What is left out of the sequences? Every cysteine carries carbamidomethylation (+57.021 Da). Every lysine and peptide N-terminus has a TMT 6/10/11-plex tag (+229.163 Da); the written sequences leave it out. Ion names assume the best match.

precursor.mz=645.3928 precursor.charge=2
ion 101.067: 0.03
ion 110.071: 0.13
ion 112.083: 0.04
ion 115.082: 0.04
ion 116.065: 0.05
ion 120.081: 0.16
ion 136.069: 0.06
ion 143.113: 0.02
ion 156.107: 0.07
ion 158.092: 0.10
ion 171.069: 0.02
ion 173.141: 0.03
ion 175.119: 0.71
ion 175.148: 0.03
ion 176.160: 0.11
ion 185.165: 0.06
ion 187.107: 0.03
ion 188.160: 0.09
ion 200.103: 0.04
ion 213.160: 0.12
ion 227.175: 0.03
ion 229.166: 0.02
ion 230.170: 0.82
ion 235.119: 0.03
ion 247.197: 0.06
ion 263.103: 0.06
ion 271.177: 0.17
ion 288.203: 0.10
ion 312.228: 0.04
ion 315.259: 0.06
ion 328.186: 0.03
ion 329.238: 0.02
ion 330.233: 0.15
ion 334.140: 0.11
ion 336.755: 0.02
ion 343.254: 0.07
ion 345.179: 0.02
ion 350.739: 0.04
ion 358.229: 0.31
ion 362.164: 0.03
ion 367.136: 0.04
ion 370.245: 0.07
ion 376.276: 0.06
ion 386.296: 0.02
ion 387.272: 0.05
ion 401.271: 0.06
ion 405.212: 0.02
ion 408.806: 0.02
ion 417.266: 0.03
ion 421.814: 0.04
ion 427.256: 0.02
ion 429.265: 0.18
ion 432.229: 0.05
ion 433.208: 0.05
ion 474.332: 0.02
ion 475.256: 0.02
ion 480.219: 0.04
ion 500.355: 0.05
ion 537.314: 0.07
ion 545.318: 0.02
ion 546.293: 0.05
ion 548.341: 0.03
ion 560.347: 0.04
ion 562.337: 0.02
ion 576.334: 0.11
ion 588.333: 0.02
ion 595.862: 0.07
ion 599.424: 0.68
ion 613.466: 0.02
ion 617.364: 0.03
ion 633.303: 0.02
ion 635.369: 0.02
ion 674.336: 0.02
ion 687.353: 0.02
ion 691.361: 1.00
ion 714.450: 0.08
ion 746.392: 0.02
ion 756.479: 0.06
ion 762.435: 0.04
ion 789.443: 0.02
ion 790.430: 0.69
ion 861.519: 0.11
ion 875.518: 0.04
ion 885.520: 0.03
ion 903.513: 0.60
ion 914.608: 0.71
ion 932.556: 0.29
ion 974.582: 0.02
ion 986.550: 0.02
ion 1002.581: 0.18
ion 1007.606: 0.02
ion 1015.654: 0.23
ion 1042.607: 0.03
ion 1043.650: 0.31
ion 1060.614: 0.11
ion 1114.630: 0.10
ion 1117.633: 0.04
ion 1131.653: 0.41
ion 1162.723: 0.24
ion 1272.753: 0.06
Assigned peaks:
175.12 → y1
288.20 → y2
387.27 → y3
500.36 → y4
599.42 → y5
714.45 → y6
861.52 → y7
932.56 → y8
358.23 → b1
429.27 → b2
576.33 → b3
691.36 → b4
790.43 → b5
903.51 → b6
1002.58 → b7
158.09 → y1-17
271.18 → y2-17
370.25 → y3-17
674.34 → b4-17
330.23 → a1
401.27 → a2
548.34 → a3
762.44 → a5
875.52 → a6
974.58 → a7
185.17 → internal VL-28
213.16 → internal VL
263.10 → internal FD
312.23 → internal VLV
328.19 → internal DVL
334.14 → internal AFD
427.26 → internal DVLV
433.21 → internal AFDV
475.26 → internal FDVL
120.08 → imm F
230.17 → cleaved tag
Hits:
- QAFDVLVLR (0.99)
Modifications: only the fixed ones
Molecular formula: C57[13C]4H101N14[15N]O15
Cleavages seen: 8 of 8
Source protein: DIS3-like exonuclease 2 (DIS3L2, Q8IYB7)
Residues: 780-788
Taxon: Homo sapiens
Stretches of unproven order: none

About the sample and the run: Source organism: Homo sapiens. Recorded for this sample: material: secretome (cell culture supernatant). Protein digestion was performed with trypsin. The peptides were measured on Q Exactive.